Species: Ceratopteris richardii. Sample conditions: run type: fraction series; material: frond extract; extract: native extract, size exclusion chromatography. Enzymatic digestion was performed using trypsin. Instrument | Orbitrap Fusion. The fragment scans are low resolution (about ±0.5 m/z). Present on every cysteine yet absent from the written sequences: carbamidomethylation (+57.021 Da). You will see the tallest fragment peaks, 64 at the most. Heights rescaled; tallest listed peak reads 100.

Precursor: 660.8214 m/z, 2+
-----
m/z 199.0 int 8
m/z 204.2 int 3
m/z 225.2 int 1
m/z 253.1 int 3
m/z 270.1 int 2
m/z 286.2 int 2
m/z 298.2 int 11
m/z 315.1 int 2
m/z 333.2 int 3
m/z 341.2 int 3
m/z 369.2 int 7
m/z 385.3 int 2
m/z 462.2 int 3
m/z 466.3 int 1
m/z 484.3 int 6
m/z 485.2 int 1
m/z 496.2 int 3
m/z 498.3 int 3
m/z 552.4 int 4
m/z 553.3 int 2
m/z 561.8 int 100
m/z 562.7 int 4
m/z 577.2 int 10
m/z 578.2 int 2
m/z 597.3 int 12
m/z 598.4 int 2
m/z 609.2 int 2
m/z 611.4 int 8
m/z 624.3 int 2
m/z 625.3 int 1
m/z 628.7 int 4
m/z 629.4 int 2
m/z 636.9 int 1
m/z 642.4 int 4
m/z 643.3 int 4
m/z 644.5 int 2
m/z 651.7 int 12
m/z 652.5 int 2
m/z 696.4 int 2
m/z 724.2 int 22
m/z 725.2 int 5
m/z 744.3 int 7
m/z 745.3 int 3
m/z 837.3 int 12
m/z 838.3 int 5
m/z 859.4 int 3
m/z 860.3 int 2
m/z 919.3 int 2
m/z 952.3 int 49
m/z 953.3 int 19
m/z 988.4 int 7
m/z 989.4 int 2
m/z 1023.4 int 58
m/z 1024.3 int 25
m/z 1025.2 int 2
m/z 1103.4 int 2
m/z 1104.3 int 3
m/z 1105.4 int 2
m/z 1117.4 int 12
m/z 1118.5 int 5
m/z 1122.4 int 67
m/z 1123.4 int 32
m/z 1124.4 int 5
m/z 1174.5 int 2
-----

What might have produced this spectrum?
VVVADIM(ox)DEEGK (99%)

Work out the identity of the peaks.
561.8 is y10^2+; 1122.4 is y10; 1023.4 is y9; 952.3 is y8; 1123.4 is y10 M+1; 1024.3 is y9 M+1; 724.2 is y6; 953.3 is y8 M+1; 597.3 is b6; 837.3 is y7; 651.7 is parent-18^2+; 1117.4 is b10; 298.2 is b3; 577.2 is y5; 199.0 is b2; 611.4 is y11^2+; 369.2 is b4; 744.3 is b7; 988.4 is b9; 484.3 is b5; 838.3 is y7 M+1; 725.2 is y6 M+1; 1118.5 is b10 M+1; 333.2 is y3; 859.4 is b8; 745.3 is b7 M+1; 462.2 is y4; 341.2 is a4; 1104.3 is y10-18; 204.2 is y2; 270.1 is a3; 578.2 is y5 M+1; 989.4 is b9 M+1; 315.1 is y3-18; 860.3 is b8 M+1; 598.4 is b6 M+1; 1174.5 is b11; 485.2 is b5 M+1

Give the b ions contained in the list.
b2, b3, b4, b5, b6, b7, b8, b9, b10 and b11.